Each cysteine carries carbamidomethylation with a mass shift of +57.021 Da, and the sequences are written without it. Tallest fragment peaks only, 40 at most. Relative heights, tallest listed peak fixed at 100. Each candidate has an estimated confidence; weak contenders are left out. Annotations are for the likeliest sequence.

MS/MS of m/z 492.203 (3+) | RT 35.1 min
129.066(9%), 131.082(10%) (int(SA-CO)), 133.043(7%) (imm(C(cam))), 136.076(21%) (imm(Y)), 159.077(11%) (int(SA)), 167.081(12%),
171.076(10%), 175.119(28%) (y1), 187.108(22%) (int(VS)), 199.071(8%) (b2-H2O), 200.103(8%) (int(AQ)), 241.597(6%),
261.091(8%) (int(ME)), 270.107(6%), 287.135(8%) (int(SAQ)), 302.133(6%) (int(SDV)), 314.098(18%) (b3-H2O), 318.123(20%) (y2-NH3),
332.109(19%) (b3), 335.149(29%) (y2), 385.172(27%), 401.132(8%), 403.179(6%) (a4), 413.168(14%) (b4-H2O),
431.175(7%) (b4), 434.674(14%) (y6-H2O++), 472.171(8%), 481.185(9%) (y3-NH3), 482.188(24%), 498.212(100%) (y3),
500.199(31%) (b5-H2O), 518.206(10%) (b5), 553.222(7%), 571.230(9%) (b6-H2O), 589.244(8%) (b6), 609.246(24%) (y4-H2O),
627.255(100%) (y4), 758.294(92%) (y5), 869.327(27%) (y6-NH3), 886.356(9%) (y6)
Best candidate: ESDVSAQMEYCR
Match confidence: near certain, 99%
Modifications: only the fixed ones; Chemical formula: C58H91N17O24S2; Matched intensity: 86%; Bond coverage: 9 of 11; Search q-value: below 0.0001; Neutral mass: 1473.587 Da; Specificity: one end was not made by the enzyme

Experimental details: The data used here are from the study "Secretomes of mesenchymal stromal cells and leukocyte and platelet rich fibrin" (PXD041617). Species: Homo sapiens. Experimental condition: material: L-PRF conditioned medium; extract: conditioned medium, 3 kDa ultrafiltration. Protease: trypsin. Note that the data were acquired on LTQ Orbitrap Elite with HCD fragmentation.